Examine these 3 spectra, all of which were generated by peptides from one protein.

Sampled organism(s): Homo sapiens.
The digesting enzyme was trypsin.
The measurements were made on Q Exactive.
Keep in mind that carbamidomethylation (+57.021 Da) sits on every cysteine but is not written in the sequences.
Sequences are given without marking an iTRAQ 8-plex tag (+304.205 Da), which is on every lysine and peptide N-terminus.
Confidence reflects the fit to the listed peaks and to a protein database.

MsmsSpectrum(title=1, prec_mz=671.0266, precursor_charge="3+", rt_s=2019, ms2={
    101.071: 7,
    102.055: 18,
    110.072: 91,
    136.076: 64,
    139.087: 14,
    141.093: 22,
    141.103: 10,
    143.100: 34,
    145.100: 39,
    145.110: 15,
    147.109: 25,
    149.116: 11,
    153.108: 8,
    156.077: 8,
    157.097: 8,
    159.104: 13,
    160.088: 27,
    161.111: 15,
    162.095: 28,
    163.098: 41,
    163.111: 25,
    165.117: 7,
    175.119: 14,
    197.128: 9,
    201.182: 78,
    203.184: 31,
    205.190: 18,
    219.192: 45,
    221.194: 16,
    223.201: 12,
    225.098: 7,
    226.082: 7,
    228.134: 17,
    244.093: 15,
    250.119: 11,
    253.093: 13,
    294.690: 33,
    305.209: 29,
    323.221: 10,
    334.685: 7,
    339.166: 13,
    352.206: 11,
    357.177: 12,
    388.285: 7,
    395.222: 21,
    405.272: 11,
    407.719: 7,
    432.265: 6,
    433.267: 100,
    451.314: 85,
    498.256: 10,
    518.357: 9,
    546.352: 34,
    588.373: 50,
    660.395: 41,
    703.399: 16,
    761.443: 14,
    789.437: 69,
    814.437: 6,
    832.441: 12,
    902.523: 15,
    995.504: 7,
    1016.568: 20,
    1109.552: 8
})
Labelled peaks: b1 (433.27), imm(H) (110.07), y1 (451.31), b4 (789.44), imm(Y) (136.08), y2 (588.37), b3 (660.40), b2 (546.35), y2++ (294.69), whole tag (305.21), b6 (1016.57), imm(E) (102.06), internal-LN (228.13), y3 (703.40), b5 (902.52), internal-NE (244.09), a4 (761.44), internal-DH (253.09), internal-LNE-H2O (339.17), y4 (832.44), internal-LNE (357.18), a1 (405.27), y3++ (352.21), y5++ (498.26), a2 (518.36), y6 (1109.55), y4-H2O++ (407.72), internal-DH-CO (225.10), internal-NE-H2O (226.08), imm(Q) (101.07), y5 (995.50), y4-H2O (814.44)
Top candidate: QLNEINYEDHK
Chance of being right: 99%
Alternative assignments: n/a

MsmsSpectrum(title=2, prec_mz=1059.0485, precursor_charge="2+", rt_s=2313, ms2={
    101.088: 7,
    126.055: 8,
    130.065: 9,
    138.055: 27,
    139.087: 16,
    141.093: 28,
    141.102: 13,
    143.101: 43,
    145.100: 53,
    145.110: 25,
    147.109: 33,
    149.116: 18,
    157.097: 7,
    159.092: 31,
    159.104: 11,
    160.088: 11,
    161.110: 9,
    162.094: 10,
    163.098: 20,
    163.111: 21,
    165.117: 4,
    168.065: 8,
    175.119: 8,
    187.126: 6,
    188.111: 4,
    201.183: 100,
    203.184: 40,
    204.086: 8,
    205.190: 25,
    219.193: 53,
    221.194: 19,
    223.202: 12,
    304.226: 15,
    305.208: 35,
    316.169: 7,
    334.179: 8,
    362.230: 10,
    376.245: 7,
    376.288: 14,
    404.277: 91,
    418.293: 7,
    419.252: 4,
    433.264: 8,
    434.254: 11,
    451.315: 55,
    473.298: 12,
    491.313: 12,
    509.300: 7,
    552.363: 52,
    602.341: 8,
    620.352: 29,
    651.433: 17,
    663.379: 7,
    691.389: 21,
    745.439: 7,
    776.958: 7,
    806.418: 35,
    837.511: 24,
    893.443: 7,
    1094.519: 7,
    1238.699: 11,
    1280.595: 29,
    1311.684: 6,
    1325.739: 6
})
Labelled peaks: b1 (404.28), y1 (451.32), y2 (552.36), b5 (806.42), imm(W) (159.09), b10 (1280.60), b3 (620.35), y4 (837.51), b4 (691.39), y3 (651.43), a1 (376.29), b2 (491.31), b2-H2O (473.30), b3-H2O (602.34), b8 (1094.52), b6 (893.44), y9 (1311.68)
Top candidate: VSEADSSNADWVTK
Chance of being right: 99%
Alternative assignments: n/a

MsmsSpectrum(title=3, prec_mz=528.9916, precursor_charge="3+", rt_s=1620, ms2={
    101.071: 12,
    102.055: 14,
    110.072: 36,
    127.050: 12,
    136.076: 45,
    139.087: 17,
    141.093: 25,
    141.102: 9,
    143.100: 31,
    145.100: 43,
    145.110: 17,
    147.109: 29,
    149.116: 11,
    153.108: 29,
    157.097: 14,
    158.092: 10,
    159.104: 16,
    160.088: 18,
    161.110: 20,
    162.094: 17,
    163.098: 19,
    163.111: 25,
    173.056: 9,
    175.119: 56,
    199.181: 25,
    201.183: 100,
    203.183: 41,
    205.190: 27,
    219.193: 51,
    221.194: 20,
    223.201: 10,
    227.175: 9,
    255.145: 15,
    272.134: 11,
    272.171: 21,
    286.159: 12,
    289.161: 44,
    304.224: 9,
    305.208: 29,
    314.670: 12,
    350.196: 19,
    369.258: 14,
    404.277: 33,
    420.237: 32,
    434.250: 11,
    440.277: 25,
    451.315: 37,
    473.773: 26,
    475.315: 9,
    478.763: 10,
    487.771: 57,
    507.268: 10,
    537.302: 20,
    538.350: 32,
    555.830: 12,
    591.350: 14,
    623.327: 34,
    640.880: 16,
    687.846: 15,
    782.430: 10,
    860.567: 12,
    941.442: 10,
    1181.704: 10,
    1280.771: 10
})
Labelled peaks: y1 (175.12), imm(Y) (136.08), b1 (404.28), y2 (272.17), y2-NH3 (255.15), y8++ (591.35), y5 (860.57), y7++ (555.83), b5 (782.43), y8 (1181.70), y1-NH3 (158.09), b2 (475.32)
Top candidate: VASYGVKPR
Chance of being right: 99%
Alternative assignments: n/a

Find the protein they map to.
Complement factor B (CFB, P00751).

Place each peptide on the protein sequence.
VASYGVKPR (300-308), VSEADSSNADWVTK (324-337), QLNEINYEDHK (338-348).

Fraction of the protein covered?
In residues: 34 of 764, or 4%.